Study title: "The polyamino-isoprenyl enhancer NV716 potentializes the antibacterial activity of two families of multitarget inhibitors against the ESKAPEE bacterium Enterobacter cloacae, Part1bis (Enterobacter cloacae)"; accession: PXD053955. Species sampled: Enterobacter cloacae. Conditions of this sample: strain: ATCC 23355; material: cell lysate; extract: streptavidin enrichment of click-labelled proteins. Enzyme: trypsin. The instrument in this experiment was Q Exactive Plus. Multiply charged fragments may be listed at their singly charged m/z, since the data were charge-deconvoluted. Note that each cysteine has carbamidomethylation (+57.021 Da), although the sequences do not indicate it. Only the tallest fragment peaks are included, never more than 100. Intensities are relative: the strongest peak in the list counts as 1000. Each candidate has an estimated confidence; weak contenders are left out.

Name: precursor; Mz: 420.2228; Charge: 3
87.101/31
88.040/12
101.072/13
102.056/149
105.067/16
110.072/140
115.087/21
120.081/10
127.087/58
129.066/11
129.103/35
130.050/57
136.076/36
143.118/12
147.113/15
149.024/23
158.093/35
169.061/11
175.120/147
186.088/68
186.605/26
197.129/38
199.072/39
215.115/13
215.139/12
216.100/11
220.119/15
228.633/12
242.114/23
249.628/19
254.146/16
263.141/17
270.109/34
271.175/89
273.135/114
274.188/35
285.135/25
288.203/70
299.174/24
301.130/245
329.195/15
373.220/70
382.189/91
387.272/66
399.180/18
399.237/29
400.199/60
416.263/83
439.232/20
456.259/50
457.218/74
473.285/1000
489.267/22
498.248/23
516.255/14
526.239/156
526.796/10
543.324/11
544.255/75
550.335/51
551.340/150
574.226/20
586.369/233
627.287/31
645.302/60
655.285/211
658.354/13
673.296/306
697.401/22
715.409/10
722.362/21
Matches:
#1 HYVGSEIGQLR, high
PTMs: none
Intensity explained: 76%
Measured neutral mass: 1257.647 Da
Annotated peaks: 101.072 immonium Q, 102.056 immonium E, 110.072 immonium H, 136.076 immonium Y, 158.093 y1-NH3, 175.120 y1, 186.088 int. GQ, 228.633 y4-NH3^2+, 263.141 int. YV, 271.175 y2-NH3, 273.135 a2, 288.203 y2, 299.174 int. IGQ, 301.130 b2, 382.189 b3-H2O, 399.237 y3-NH3, 400.199 b3, 416.263 y3, 456.259 y4-NH3, 457.218 b4, 473.285 y4, 516.255 a5, 526.239 b5-H2O, 544.255 b5, 586.369 y5, 645.302 a6, 655.285 b6-H2O, 673.296 b6, 697.401 y6-H2O, 715.409 y6